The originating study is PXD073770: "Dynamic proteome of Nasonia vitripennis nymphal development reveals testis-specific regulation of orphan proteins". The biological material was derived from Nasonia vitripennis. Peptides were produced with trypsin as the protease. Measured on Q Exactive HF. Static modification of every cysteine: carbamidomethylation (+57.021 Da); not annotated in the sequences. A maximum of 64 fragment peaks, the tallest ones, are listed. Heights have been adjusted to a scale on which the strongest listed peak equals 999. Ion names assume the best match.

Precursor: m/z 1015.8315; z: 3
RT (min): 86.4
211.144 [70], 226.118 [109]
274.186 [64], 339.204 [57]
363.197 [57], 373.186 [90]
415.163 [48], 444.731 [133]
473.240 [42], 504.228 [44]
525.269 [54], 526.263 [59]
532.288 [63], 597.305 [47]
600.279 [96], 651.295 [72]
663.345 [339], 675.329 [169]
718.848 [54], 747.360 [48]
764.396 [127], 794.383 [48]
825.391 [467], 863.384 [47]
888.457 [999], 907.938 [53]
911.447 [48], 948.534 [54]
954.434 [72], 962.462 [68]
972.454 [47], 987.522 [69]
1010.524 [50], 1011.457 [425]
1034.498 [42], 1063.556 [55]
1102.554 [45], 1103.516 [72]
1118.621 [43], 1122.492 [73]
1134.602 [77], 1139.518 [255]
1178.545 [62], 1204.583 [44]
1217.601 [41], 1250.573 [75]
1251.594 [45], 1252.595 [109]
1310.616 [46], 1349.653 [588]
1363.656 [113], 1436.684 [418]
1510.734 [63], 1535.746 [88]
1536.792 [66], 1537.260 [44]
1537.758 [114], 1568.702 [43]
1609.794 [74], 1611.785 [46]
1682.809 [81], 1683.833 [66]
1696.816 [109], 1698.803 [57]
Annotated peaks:
mz,ion
363.197,y3 +TSR
526.263,y4 +Y
597.305,y5 +A
825.391,y7 +PM
954.434,y8 +E
1011.457,y9 +G
1139.518,y10 +Q
1252.595,y11 +I
1349.653,y12 +P
675.329,y12(2+)
1436.684,y13 +S
718.848,y13(2+)
1535.746,y14 +V
1682.809,y15 +F
600.279,b6
972.454,b9 +PFQ
1103.516,b10 +M
1250.573,b11 +F
1363.656,b12 +I
1510.734,b13 +F
1609.794,b14 +V
1696.816,b15 +S
1122.492,y10-17
226.118,b5-18(2+)
747.360,b13-17(2+)
1251.594,b23-18(2+)
211.144,int. PI
339.204,int. PIQ
373.186,int. PFQ
415.163,int. PEGM
504.228,int. MPFQ
525.269,int. PIQGE
651.295,int. PFQMF
Assignment: GKPEGMPFQMFIFVSPIQGEPMAYTSR
Certainty: 99%
Mods: none; Formula: C139H209N33O38S3; Share of listed intensity explained: 58%; Protein match: Uncharacterized protein (100118565, A0A7M6UW47); Location: 608-634; Protein's organism: Nasonia vitripennis